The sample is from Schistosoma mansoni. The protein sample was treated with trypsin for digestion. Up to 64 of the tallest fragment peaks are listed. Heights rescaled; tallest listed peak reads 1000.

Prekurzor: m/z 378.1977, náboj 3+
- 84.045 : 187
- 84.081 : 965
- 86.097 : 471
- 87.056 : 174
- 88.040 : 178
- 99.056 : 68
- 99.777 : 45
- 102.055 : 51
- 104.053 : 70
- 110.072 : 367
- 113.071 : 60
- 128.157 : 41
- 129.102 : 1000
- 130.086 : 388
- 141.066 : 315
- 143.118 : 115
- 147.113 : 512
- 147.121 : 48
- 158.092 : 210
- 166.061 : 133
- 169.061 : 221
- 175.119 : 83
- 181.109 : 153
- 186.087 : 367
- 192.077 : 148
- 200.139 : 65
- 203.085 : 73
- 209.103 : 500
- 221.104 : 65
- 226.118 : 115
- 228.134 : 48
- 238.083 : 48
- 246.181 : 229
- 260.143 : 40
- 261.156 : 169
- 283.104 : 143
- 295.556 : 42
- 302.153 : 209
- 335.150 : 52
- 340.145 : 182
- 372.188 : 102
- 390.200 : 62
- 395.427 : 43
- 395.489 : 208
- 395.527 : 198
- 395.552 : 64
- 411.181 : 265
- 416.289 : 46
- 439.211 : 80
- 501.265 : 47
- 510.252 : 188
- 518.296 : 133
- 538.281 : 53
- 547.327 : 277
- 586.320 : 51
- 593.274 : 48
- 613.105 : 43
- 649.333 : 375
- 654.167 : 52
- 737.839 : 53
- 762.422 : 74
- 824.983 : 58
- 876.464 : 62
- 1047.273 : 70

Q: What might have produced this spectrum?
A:
1) ANANLMKENK (prob. 0.99)

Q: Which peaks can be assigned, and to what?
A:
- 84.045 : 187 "immonium E-H2O"
- 84.081 : 965 "immonium K-NH3"
- 86.097 : 471 "immonium L/I"
- 87.056 : 174 "immonium N"
- 88.040 : 178 "unknown"
- 99.056 : 68 "unknown"
- 99.777 : 45 "unknown"
- 102.055 : 51 "immonium E"
- 104.053 : 70 "immonium M"
- 110.072 : 367 "unknown"
- 113.071 : 60 "unknown"
- 128.157 : 41 "unknown"
- 129.102 : 1000 "y1-H2O"
- 130.086 : 388 "y1-NH3"
- 141.066 : 315 "unknown"
- 143.118 : 115 "unknown"
- 147.113 : 512 "y1"
- 147.121 : 48 "unknown"
- 158.092 : 210 "a2"
- 166.061 : 133 "unknown"
- 169.061 : 221 "b2-NH3"
- 175.119 : 83 "unknown"
- 181.109 : 153 "unknown"
- 186.087 : 367 "b2"
- 192.077 : 148 "unknown"
- 200.139 : 65 "unknown"
- 203.085 : 73 "unknown"
- 209.103 : 500 "unknown"
- 221.104 : 65 "unknown"
- 226.118 : 115 "unknown"
- 228.134 : 48 "unknown"
- 238.083 : 48 "unknown"
- 246.181 : 229 "unknown"
- 260.143 : 40 "unknown"
- 261.156 : 169 "y2"
- 283.104 : 143 "unknown"
- 295.556 : 42 "unknown"
- 302.153 : 209 "unknown"
- 335.150 : 52 "unknown"
- 340.145 : 182 "unknown"
- 372.188 : 102 "y3-H2O"
- 390.200 : 62 "y3"
- 395.427 : 43 "unknown"
- 395.489 : 208 "unknown"
- 395.527 : 198 "unknown"
- 395.552 : 64 "unknown"
- 411.181 : 265 "unknown"
- 416.289 : 46 "unknown"
- 439.211 : 80 "unknown"
- 501.265 : 47 "y4-NH3"
- 510.252 : 188 "unknown"
- 518.296 : 133 "y4"
- 538.281 : 53 "unknown"
- 547.327 : 277 "unknown"
- 586.320 : 51 "unknown"
- 593.274 : 48 "unknown"
- 613.105 : 43 "unknown"
- 649.333 : 375 "y5"
- 654.167 : 52 "unknown"
- 737.839 : 53 "unknown"
- 762.422 : 74 "y6"
- 824.983 : 58 "unknown"
- 876.464 : 62 "y7"
- 1047.273 : 70 "unknown"

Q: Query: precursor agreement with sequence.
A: The theoretical m/z is 378.1975, which gives an error of +0.6 ppm.

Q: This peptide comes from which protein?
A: Paramyosin (P06198), residues 552 to 561; it is shared, with other genes numbering 1.

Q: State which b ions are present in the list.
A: b2.